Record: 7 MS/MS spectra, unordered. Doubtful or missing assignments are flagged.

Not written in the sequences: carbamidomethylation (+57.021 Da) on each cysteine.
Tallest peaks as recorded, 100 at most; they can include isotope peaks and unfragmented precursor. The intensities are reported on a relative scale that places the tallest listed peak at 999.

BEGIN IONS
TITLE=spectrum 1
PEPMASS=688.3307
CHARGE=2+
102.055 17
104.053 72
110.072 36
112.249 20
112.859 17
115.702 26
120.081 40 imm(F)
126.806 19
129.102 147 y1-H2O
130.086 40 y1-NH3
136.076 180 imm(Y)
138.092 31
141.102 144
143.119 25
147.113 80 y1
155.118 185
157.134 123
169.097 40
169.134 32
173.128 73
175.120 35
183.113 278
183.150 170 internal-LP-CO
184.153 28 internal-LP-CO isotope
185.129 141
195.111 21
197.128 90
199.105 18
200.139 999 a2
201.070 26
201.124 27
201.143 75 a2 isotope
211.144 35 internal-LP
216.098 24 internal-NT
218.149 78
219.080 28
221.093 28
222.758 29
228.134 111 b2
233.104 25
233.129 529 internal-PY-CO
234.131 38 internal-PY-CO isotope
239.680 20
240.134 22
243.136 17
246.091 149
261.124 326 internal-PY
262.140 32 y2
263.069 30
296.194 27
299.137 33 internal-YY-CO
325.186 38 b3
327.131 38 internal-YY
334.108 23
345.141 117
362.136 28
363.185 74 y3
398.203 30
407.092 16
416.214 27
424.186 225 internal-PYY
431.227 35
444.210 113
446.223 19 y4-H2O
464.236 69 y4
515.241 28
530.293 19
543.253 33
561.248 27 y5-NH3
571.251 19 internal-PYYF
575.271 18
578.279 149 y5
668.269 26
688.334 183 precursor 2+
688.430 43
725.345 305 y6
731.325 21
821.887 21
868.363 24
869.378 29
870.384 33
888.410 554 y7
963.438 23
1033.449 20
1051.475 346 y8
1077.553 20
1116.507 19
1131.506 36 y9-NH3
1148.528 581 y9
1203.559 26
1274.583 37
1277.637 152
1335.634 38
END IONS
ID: NLPYYFNTTDK
Estimated probability: 99%
Molecular formula: C64H90N14O20; Matched intensity: 65%; Backbone bonds with an ion: 9 of 10

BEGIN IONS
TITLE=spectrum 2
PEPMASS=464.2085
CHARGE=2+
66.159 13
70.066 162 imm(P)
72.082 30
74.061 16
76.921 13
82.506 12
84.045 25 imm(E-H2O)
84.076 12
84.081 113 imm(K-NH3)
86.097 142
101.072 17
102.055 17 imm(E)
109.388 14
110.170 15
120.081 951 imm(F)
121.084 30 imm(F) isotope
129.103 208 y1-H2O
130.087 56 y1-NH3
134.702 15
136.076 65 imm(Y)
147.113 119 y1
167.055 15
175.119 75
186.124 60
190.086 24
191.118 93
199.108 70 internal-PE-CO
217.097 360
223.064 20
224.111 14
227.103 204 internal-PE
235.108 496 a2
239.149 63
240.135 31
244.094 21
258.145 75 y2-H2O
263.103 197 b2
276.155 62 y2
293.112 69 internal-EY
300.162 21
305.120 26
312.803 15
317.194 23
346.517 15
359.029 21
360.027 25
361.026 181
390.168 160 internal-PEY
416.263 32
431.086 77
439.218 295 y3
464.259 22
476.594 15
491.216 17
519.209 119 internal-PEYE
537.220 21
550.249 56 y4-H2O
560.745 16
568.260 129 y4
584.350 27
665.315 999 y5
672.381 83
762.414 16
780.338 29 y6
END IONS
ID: FDPEYEK
Estimated probability: 99%
Molecular formula: C43H58N8O15; Matched intensity: 73%; Backbone bonds with an ion: 6 of 6

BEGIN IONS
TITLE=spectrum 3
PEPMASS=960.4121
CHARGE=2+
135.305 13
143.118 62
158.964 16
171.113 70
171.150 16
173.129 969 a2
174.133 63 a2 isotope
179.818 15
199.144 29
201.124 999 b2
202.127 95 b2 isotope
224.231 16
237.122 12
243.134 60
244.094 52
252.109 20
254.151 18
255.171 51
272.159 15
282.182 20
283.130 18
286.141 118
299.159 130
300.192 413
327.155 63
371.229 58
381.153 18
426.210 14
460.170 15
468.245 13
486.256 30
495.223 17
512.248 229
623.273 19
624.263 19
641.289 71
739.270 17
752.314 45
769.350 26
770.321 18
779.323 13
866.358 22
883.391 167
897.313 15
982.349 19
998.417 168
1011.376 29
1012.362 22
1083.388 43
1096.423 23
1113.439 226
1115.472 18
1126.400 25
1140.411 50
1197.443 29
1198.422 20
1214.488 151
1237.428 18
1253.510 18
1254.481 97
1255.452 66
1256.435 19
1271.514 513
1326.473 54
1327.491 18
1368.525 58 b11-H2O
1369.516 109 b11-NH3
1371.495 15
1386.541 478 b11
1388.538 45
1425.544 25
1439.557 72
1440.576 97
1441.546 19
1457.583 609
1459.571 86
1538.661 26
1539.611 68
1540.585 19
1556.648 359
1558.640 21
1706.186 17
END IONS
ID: SLQYHDCYDGFKCAR
Estimated probability: 55%
Also possible: another sequence or form (45%)

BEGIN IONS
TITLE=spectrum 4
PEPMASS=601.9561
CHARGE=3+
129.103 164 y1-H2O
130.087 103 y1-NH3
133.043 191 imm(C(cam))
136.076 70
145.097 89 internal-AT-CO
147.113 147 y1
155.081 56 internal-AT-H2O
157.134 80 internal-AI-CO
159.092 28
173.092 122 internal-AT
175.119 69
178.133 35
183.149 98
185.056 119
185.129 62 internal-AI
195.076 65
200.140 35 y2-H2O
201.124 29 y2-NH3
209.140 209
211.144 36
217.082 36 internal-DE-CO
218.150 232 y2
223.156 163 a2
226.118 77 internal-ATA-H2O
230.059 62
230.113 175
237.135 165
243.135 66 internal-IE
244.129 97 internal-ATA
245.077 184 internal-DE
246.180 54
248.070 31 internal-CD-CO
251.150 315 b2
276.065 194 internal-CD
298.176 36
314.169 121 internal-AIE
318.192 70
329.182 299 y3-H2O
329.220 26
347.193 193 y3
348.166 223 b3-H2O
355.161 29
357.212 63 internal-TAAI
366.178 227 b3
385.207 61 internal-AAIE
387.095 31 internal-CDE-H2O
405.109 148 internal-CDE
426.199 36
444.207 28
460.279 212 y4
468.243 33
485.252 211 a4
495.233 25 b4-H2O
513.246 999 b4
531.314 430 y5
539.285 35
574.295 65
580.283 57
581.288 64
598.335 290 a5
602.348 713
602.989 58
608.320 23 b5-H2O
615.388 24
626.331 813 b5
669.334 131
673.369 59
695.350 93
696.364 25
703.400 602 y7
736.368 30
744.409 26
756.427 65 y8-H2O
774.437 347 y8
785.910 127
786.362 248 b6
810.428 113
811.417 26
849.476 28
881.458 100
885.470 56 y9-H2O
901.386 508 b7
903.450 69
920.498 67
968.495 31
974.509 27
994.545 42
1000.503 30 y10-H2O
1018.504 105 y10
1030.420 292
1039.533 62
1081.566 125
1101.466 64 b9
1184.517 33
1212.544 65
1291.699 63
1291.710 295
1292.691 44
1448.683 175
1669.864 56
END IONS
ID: HLDFICDEATAAIEAK
Estimated probability: 99%
Molecular formula: C78H122N20O27S; Matched intensity: 66%; Backbone bonds with an ion: 13 of 15

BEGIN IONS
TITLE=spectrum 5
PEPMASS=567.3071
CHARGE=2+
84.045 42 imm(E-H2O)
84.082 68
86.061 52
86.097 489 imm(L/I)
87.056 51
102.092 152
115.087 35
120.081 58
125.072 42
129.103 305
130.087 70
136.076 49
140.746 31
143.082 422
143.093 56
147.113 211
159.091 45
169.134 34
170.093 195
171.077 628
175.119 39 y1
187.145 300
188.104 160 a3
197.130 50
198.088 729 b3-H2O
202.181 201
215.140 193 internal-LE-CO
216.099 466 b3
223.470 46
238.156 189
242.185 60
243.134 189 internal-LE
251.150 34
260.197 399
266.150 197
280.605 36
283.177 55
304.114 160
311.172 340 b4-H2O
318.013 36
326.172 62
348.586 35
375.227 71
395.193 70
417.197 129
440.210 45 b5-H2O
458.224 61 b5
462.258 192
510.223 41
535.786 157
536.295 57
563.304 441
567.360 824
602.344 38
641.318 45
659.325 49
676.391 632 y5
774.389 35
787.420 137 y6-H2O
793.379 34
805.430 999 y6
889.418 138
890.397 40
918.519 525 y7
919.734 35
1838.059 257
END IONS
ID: AGSLERVVM[Oxidation]R
Estimated probability: 75%
Also possible: another sequence or form (25%)

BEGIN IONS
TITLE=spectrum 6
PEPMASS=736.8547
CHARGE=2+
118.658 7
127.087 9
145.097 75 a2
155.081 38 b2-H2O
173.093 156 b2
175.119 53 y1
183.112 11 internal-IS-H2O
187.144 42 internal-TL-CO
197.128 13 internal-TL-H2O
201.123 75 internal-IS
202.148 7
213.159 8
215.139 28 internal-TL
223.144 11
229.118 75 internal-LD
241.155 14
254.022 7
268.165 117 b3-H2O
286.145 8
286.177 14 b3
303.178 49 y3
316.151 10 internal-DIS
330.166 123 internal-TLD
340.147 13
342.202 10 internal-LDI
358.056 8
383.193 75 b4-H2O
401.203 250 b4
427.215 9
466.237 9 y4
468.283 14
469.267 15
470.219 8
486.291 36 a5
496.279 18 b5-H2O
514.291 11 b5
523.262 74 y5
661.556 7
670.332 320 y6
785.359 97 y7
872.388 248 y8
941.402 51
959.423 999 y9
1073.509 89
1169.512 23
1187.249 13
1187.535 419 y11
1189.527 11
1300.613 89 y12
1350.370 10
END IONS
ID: ATLDISSDFGYGAR
Estimated probability: 99%
Molecular formula: C64H97N17O23; Matched intensity: 91%; Backbone bonds with an ion: 11 of 13

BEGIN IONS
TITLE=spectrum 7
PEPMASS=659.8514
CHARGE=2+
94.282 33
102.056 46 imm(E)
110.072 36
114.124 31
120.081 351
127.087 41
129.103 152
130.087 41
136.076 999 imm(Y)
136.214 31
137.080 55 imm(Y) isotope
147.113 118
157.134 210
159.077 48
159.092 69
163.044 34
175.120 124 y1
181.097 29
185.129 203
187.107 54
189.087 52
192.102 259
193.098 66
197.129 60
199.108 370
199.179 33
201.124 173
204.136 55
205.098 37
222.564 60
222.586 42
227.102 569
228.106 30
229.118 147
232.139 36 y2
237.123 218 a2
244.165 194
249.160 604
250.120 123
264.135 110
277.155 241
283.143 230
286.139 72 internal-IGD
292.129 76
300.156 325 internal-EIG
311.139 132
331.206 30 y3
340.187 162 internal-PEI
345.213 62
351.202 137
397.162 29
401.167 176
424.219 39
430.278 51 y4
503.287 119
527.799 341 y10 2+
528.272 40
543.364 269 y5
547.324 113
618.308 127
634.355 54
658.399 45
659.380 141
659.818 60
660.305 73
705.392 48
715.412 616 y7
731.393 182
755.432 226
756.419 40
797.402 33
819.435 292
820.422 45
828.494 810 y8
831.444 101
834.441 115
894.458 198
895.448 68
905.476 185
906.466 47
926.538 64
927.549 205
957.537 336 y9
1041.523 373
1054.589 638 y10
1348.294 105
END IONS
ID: YTPEIGDLVVGR
Estimated probability: 99%
Molecular formula: C59H95N15O19; Matched intensity: 37%; Backbone bonds with an ion: 9 of 11

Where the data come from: The sample derives from Verticillium dahliae JR2. Enzymatic digestion was performed using trypsin. These spectra were measured on Q Exactive HF. These are deconvoluted peaks, so an ion of higher charge, the precursor included, can appear at its 1+ m/z.